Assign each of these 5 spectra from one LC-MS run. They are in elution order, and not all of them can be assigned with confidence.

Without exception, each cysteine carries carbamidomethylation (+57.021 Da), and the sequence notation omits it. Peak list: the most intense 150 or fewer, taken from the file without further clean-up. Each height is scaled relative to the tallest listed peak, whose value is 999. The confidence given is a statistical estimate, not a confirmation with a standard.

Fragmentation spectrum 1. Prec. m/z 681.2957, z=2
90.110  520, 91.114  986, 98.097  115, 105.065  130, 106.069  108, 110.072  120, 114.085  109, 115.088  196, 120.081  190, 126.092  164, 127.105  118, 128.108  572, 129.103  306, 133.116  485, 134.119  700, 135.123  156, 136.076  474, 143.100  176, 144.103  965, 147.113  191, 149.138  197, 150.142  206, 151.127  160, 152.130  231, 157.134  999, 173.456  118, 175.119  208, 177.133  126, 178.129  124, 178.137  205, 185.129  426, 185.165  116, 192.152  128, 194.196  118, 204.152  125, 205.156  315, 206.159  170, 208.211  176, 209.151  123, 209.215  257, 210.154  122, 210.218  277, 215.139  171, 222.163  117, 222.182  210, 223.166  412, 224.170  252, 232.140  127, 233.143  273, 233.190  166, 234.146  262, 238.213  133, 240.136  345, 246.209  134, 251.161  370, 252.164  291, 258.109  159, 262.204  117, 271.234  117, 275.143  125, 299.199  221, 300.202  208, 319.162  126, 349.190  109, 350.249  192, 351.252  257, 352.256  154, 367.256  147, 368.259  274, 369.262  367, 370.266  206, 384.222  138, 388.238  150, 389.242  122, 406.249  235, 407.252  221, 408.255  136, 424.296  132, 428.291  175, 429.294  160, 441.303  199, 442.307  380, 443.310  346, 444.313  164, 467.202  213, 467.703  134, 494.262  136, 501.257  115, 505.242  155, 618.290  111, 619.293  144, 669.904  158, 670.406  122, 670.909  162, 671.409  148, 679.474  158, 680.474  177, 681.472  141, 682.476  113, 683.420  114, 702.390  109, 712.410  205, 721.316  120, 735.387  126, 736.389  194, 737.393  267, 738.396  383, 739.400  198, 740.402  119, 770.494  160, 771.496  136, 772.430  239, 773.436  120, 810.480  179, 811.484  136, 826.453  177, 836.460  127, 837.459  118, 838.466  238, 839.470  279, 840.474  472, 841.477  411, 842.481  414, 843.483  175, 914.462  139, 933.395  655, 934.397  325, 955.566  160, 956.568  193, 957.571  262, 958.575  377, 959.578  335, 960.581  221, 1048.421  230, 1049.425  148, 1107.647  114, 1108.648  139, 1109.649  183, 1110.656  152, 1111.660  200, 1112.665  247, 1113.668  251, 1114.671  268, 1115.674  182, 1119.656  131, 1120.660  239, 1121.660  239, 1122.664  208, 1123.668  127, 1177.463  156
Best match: ALEDPN(+0.98)SEWGDK
Confidence: probable, 85%
Calculated mass: 1360.5783 Da
Matched intensity: 12%
Bond coverage: 7 of 11
Stretches of unproven order: A1-L2, P5-N6, S7-E8, G10-D11
Fragment ions: 147.113 [y(1) +K], 319.162 [y(3) +GD], 505.242 [y(4) +W], 721.316 [y(6) +SE], 933.395 [y(8) +PN(+0.98)], 467.202 [y(8)++], 1048.421 [y(9) +D], 1177.463 [y(10) +E], 185.129 [b(2) +AL], 129.103 [y(1)-H2O], 157.134 [a(2)], 467.703 [y(8)++ isotope], 934.397 [y(8) isotope], 1049.425 [y(9) isotope]

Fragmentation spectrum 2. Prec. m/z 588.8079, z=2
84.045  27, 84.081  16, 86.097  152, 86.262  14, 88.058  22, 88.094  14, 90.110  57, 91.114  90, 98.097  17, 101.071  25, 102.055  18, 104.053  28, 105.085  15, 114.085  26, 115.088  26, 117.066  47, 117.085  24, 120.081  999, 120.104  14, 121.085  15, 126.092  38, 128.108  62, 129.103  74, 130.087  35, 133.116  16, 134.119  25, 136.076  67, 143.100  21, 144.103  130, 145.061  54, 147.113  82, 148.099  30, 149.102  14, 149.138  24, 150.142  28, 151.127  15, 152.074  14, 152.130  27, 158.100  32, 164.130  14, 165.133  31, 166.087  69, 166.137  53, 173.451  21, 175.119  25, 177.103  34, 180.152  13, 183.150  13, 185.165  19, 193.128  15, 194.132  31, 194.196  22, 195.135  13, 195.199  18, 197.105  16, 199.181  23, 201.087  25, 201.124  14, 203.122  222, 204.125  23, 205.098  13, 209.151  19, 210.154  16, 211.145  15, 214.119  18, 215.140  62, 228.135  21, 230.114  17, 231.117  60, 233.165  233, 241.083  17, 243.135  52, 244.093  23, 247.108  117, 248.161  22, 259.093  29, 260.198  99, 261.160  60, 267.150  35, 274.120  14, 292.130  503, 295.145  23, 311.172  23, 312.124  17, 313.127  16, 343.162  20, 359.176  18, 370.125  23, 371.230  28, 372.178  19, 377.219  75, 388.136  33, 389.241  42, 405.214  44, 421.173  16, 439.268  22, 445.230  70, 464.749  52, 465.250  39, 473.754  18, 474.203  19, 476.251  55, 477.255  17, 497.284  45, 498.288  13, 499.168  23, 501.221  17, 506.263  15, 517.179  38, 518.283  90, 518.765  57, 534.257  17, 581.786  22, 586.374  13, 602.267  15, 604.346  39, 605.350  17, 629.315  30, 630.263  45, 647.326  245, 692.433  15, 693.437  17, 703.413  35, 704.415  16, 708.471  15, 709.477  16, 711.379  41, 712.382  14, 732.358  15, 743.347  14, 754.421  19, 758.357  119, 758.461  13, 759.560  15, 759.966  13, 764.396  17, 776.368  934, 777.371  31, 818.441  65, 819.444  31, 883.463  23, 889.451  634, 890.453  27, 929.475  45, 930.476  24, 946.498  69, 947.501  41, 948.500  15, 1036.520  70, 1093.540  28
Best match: MVQDVKPGGVF
Confidence: likely, 80%
Fragment ions: 166.087 [y(1) +F], 476.251 [y(5)], 604.346 [y(6) +K], 703.413 [y(7) +V], 818.441 [y(8) +D], 946.498 [y(9) +Q], 473.754 [y(9)++], 231.117 [b(2) +MV], 359.176 [b(3) +Q], 474.203 [b(4) +D], 929.475 [y(9)-NH3], 464.749 [y(9)-H2O++], 203.122 [a(2)], 214.119 [GGV internal], 311.172 [PGGV internal], 343.162 [VQD internal], 84.045 [immonium Q-NH3], 84.081 [immonium K-NH3], 101.071 [immonium Q], 104.053 [immonium M], 120.081 [immonium F], 121.085 [immonium F isotope], 204.125 [a(2) isotope], 465.250 [y(9)-H2O++ isotope], 477.255 [y(5) isotope], 605.350 [y(6) isotope], 704.415 [y(7) isotope], 819.444 [y(8) isotope], 930.476 [y(9)-NH3 isotope], 947.501 [y(9) isotope], 948.500 [y(9) 2nd isotope]

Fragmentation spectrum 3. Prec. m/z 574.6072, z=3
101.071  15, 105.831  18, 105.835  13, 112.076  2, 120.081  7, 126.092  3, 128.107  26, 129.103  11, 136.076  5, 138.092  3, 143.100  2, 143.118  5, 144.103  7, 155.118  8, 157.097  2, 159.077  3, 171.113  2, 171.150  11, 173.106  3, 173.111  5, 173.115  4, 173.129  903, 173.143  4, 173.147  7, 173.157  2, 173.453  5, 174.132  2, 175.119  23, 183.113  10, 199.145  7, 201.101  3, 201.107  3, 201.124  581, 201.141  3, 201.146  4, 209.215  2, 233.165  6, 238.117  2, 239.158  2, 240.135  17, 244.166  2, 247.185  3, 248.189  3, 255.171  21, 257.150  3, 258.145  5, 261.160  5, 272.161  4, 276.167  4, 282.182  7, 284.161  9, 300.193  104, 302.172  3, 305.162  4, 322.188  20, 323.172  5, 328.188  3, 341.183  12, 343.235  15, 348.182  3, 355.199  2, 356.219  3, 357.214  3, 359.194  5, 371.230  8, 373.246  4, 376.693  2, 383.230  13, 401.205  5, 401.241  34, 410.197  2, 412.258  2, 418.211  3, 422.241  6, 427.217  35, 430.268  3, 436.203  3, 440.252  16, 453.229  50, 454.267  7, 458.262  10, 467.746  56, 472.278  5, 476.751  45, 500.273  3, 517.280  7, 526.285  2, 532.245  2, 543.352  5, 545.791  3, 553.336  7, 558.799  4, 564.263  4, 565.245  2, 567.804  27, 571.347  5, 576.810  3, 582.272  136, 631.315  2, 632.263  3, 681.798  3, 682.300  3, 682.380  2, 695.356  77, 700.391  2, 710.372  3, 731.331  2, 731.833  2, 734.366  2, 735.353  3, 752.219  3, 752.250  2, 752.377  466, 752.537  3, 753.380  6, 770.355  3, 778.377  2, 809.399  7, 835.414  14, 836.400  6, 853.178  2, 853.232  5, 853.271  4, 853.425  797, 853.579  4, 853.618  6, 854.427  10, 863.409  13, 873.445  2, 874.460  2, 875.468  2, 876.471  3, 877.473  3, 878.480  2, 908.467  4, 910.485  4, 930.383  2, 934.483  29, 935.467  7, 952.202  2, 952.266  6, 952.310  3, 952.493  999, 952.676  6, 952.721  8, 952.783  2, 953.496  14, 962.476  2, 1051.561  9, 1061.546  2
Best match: DEYLEHVRDKTCR as its M+1 isotope
Confidence: unlikely, 30%
Fragment ions: 175.119 [y(1) +R], 436.203 [y(3) +TC], 835.414 [y(6) +RDK], 418.211 [y(6)++], 934.483 [y(7) +V], 467.746 [y(7)++], 632.263 [b(5)-H2O], 136.076 [immonium Y]

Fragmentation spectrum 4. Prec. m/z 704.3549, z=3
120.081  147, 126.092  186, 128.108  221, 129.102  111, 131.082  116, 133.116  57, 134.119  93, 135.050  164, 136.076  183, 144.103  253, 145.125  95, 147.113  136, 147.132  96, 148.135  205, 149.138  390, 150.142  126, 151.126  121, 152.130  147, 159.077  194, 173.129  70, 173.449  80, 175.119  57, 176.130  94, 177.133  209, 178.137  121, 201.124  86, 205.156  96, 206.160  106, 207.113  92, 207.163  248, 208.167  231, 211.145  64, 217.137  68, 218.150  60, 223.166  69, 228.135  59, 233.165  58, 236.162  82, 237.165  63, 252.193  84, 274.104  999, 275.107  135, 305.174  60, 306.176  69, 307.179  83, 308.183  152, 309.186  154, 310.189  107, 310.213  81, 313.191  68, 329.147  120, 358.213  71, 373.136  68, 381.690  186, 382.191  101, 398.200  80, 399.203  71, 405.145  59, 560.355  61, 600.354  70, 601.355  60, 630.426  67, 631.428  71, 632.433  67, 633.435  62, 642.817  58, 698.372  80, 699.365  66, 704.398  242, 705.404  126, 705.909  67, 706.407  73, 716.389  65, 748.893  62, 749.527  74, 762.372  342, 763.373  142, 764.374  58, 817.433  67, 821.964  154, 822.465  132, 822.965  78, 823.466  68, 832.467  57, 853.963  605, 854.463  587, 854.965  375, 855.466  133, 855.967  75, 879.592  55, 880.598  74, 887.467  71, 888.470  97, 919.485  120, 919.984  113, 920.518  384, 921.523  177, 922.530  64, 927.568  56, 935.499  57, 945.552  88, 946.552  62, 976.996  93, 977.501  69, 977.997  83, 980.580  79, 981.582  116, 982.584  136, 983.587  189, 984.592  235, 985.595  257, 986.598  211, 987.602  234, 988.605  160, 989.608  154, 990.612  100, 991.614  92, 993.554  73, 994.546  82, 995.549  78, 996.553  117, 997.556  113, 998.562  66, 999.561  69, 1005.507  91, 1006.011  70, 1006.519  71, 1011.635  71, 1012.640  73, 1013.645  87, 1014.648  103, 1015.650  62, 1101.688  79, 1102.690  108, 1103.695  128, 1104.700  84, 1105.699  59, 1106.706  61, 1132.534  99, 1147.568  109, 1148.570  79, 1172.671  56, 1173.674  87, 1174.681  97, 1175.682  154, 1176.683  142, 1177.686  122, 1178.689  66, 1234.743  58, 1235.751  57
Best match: TGDMPLVLHGGTGIPED(+14.02)M(+15.99)IK
Confidence: possible, 55%
Competing matches: TGDMPLVLHGGTGIPE(+14.02)DM(+15.99)IK [unlikely, 30%]
Same sequence; the site is what is uncertain.
Fragment ions (best match): 147.113 [y(1) +K], 762.372 [y(6)], 381.690 [y(6)++], 1147.568 [y(11)], 642.817 [y(12)++ +H], 699.365 [y(13)++ +L], 748.893 [y(14)++ +V], 853.963 [y(16)++ +PL], 919.485 [y(17)++ +M], 976.996 [y(18)++ +D], 1005.507 [y(19)++ +G], 159.077 [b(2) +TG], 274.104 [b(3) +D], 405.145 [b(4) +M], 129.102 [y(1)-H2O], 698.372 [y(6)-CH4SO], 821.964 [y(16)-CH4SO++], 131.082 [a(2)], 310.213 [PLV internal], 560.355 [PLVLH internal], 275.107 [b(3) isotope], 382.191 [y(6)++ isotope], 763.373 [y(6) isotope], 764.374 [y(6) 2nd isotope], 822.465 [y(16)-CH4SO++ isotope], 822.965 [y(16)-CH4SO++ 2nd isotope], 823.466 [y(16)-CH4SO++ 3rd isotope], 854.463 [y(16)++ isotope], 854.965 [y(16)++ 2nd isotope], 855.466 [y(16)++ 3rd isotope], 919.984 [y(17)++ isotope], 977.501 [y(18)++ isotope], 977.997 [y(18)++ 2nd isotope], 1006.011 [y(19)++ isotope], 1006.519 [y(19)++ 2nd isotope], 1148.570 [y(11) isotope]

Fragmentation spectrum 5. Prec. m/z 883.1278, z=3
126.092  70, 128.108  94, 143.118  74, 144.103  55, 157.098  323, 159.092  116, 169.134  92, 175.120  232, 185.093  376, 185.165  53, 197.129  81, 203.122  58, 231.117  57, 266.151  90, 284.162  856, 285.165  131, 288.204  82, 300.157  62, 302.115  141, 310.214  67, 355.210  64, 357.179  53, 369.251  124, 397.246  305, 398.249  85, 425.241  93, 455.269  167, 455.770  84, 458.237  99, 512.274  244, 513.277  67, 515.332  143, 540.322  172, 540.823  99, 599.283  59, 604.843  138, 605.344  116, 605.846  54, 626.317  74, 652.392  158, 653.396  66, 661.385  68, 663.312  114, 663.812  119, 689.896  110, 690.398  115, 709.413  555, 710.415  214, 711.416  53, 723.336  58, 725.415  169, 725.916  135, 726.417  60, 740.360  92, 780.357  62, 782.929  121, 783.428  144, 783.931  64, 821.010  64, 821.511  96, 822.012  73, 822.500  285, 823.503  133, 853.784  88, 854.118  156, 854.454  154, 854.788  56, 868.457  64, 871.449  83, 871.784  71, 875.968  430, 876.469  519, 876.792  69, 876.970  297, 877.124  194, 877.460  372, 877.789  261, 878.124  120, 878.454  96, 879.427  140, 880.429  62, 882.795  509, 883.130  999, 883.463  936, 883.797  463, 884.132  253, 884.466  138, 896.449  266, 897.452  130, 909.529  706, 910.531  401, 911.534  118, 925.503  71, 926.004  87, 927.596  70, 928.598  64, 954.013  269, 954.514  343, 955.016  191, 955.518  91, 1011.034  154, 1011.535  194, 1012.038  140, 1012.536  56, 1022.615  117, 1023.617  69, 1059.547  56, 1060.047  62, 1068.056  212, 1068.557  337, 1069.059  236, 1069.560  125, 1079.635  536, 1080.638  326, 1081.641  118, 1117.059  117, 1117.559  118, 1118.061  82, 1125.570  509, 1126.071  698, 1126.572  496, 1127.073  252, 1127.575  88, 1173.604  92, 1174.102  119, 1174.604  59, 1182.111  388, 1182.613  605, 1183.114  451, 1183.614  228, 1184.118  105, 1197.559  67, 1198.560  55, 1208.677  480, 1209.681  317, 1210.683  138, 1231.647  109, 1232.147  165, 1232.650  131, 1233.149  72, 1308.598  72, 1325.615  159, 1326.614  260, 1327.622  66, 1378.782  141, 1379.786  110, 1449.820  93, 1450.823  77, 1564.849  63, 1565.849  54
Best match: unassigned

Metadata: Sample conditions: organism: mouse cecal microbiota; treatment: 100% U-13C glucose labelling; medium: deoxygenated M9 medium with 0.3 g/L sodium thioglycolate; setting: anaerobic incubation. The digestion used trypsin. Tandem mass spectra were obtained on Orbitrap Fusion Lumos by means of HCD fragmentation.